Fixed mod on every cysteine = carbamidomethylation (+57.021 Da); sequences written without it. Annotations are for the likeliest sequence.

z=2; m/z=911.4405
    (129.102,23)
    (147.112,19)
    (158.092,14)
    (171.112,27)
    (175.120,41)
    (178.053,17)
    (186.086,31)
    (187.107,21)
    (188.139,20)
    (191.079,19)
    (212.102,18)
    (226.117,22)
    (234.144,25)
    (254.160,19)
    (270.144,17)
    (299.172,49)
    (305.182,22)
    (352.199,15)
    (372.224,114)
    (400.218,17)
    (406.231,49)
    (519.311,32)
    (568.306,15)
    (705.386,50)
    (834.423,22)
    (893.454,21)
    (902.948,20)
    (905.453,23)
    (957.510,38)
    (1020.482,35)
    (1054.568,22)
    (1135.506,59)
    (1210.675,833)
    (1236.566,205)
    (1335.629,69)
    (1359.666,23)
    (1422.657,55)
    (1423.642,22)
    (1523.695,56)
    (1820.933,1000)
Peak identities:
| m/z | ion |
|---|---|
| 147.112 | y1 |
| 234.144 | y2 |
| 305.182 | y3 |
| 406.231 | y4 |
| 519.311 | y5 |
| 705.386 | y7 |
| 834.423 | y8 |
| 905.453 | y9 |
| 1020.482 | y10 |
| 1135.506 | y11 |
| 1236.566 | y12 |
| 1335.629 | y13 |
| 1422.657 | y14 |
| 1523.695 | y15 |
| 171.112 | b2 |
| 299.172 | b3 |
| 400.218 | b4 |
| 129.102 | y1-18 |
| 568.306 | b6-18 |
| 372.224 | a4 |
Leading candidate: LGQTSVTDDAEGEITASK (0.99)
Mods: none
Elemental formula: C74H124N20O33
Monoisotopic mass: 1820.8640 Da

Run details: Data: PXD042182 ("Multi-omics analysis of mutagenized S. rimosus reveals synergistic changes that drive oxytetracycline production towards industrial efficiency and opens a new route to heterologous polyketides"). Taxonomy: Streptomyces rimosus subsp. rimosus. Recorded for this sample: material: cells. Proteins were proteolysed with trypsin. Measured on Q Exactive HF. Processing: isotope clusters collapsed and converted to charge 1; other peaks left as measured.